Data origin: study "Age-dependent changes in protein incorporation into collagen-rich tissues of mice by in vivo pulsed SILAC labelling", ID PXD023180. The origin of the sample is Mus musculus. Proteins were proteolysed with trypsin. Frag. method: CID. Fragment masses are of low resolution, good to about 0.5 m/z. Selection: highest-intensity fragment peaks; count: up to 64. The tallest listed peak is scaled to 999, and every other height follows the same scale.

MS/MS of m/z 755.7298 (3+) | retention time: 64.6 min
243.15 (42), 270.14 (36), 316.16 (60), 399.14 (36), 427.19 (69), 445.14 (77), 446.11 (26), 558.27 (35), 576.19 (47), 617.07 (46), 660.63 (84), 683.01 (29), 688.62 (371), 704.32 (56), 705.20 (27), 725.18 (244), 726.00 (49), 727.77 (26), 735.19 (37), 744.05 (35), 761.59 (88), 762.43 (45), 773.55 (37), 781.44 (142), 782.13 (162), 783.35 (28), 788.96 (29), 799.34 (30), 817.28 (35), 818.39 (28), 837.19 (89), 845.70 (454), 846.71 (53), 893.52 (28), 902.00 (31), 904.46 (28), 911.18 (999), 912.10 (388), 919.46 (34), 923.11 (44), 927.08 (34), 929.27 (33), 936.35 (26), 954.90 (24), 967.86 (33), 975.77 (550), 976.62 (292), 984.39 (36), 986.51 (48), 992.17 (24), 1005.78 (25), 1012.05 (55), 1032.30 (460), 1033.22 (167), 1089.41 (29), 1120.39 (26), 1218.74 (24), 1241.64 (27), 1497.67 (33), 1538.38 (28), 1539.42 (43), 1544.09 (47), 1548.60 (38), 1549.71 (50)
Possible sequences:
  SDLEMQIESLNEELAYLK[Label:13C(6)]K[Label:13C(6)]: very high
Formula: C86[13C]12H161N23O35S
Theoretical neutral mass: 2264.1649 Da
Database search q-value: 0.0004
Protein: Keratin, type I cytoskeletal 10 (Krt10, P02535)
Order not shown by the fragments: S1-D2, L10-K19
Peak labels:
- 911.18: y(15)++
- 975.77: y(16)++
- 1032.30: y(17)++
- 845.70: y(14)++
- 688.62: y(17)+++
- 725.18: y(12)++
- 781.44: y(13)++
- 837.19: y(14)-NH3++
- 660.63: y(11)++
- 445.14: b(4)
- 427.19: b(4)-H2O
- 316.16: b(3)
- 704.32: b(6)
- 576.19: b(5)
- 617.07: y(10)++
- 270.14: y(2)-NH3
- 817.28: b(7)
- 902.00: y(15)-H2O++
- 799.34: b(7)-H2O
- 705.20: b(6) 13C
- 446.11: b(4) 13C